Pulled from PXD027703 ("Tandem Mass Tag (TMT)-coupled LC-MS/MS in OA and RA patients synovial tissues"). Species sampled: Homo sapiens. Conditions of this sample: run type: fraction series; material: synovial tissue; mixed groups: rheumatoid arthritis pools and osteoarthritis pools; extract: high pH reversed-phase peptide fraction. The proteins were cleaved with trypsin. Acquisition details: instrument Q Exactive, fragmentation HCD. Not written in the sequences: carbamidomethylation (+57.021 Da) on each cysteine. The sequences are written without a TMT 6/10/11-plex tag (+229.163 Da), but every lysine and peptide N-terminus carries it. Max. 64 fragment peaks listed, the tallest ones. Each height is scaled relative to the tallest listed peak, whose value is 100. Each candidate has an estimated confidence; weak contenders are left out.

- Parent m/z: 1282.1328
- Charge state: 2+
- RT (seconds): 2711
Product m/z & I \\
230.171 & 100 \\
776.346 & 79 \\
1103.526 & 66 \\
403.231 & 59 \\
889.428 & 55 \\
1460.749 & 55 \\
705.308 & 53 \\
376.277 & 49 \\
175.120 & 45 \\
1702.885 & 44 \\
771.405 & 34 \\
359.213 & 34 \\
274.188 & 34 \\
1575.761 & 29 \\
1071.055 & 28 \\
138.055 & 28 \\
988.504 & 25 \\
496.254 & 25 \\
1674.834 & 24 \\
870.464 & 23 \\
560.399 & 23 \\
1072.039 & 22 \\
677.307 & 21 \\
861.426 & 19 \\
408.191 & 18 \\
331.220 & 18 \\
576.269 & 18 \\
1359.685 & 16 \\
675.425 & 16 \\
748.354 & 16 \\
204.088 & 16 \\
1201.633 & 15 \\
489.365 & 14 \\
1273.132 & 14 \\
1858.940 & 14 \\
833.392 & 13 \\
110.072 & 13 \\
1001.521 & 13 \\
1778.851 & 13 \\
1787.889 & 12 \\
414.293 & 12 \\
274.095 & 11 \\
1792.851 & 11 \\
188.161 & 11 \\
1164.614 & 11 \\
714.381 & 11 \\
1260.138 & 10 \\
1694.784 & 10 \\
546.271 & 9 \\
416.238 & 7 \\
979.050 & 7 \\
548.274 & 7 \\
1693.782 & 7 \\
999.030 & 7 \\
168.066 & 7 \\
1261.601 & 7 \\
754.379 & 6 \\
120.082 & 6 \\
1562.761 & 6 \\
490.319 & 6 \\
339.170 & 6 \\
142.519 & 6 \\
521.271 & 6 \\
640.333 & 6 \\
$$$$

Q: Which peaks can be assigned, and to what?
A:
m/z 175.120: y1 +R
m/z 274.188: y2 +V
m/z 403.231: y3 +E
m/z 714.381: y6 +PVD
m/z 771.405: y7 +G
m/z 870.464: y8 +V
m/z 1001.521: y9 +M
m/z 1201.633: y11 +SL
m/z 1359.685: y13 +GT
m/z 1460.749: y14 +T
m/z 1575.761: y15 +D
m/z 1674.834: y16 +V
m/z 1787.889: y17 +I
m/z 1858.940: y18 +A
m/z 359.213: b1 +E
m/z 416.238: b2 +G
m/z 576.269: b3 +C
m/z 705.308: b4 +E
m/z 776.346: b5 +A
m/z 889.428: b6 +I
m/z 988.504: b7 +V
m/z 1103.526: b8 +D
m/z 1261.601: b10 +TG
m/z 1562.761: b13 +TSL
m/z 1693.782: b14 +M
m/z 1792.851: b15 +V
m/z 754.379: y7-NH3
m/z 331.220: a1
m/z 548.274: a3
m/z 748.354: a5
m/z 1273.132: parent-H2O++
m/z 230.171: whole tag
m/z 1694.784: b14 iso1

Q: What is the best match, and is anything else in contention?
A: EGCEAIVDTGTSLMVGPVDEVR
How sure: confident, 99%

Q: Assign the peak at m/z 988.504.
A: For m/z 988.504, the assignment is b7: the first 7 residues (EGCEAIV), charge 1+.

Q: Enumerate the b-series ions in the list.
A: b1, b2, b3, b4, b5, b6, b7, b8, b10, b13, b14 and b15.

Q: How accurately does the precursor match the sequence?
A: Theory gives m/z 1282.1327; the error is then +0.1 ppm.